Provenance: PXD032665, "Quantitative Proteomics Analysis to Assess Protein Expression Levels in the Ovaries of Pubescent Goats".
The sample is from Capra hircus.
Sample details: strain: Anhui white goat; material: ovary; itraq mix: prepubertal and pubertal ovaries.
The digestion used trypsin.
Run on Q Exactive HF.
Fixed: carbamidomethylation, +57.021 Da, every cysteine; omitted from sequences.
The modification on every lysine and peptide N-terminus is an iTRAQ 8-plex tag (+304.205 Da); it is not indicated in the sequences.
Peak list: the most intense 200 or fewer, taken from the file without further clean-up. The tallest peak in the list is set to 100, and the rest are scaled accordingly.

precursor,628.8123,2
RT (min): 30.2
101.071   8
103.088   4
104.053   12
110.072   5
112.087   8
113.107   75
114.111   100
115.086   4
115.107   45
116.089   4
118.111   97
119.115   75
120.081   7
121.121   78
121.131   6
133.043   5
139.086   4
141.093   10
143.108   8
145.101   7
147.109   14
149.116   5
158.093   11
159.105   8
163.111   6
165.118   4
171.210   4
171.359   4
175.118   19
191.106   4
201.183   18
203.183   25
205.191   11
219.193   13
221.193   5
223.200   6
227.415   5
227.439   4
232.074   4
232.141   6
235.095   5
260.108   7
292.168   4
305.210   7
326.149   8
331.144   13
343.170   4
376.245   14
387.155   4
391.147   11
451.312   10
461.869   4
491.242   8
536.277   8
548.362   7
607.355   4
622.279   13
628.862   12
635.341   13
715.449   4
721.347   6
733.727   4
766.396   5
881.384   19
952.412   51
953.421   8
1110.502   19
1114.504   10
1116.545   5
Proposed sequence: ACVMMQGR
Est. probability: 99%
Mods: only the fixed ones | Molecular formula: C43[13C]7H89N16[15N]O14S3 | Mass error: -3.3 ppm | Share of listed intensity explained: 64% | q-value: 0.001
Interpreted peaks: y1 175.118, y2 232.141, y4 491.242, y5 622.279, y6 721.347, y7 881.384, b1 376.245, b2 536.277, b3 635.341, b4 766.396, y1-NH3 158.093, y3-NH3 343.170, a3 607.355, internal-CVM 391.147, Q immonium 101.071, M immonium 104.053, R-NH3 immonium 112.087, C(cam) immonium 133.043, intact tag 305.210, reporter ion 113.107, reporter ion 114.111, reporter ion 115.107, reporter ion 118.111, reporter ion 119.115, reporter ion 121.121